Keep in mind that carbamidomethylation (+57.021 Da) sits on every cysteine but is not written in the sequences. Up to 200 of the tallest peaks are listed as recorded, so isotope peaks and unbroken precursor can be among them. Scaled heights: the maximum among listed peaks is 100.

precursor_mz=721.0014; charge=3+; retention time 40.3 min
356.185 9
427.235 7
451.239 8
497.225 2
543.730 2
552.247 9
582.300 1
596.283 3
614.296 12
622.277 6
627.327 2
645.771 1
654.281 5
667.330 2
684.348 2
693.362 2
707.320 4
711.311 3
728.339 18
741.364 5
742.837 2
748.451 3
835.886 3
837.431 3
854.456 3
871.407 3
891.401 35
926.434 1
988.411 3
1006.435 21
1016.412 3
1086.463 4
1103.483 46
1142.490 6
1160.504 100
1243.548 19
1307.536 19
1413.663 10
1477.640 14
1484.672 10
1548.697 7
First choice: NLQAWAGLM(ox)GPDYNYFER
Match confidence: secure
Monoisotopic mass: 2159.9735 Da | Precursor mass error: +4.1 ppm | Bonds covered: 12 of 17 | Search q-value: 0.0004 | Source protein: PLAT domain-containing protein 1 (PLAT1, O65660) | Position in protein: 65-82 | Precursor neutral mass: 2159.982 Da
Labelled peaks:
451.239	y3
614.296	y4
728.339	y5
891.401	y6
1006.435	y7
1103.483	y8
552.247	y8^2+
1160.504	y9
1307.536	y10
654.281	y10^2+
1477.640	y12
1548.697	y13
427.235	b4
684.348	b6
741.364	b7
854.456	b8
711.311	y5-NH3
988.411	y7-H2O
1086.463	y8-NH3
543.730	y8-NH3^2+
1142.490	y9-H2O
1243.548	y10-CH4SO
622.277	y10-CH4SO^2+
645.771	y10-NH3^2+
596.283	b5-NH3
667.330	b6-NH3
837.431	b8-NH3

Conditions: The sample originates from Arabidopsis thaliana. Recorded for this sample: strain: Col-0; time: 2.5 weeks growth; medium: soil, 16 hour photoperiod. Cleaved with trypsin. Source instrument: Q Exactive.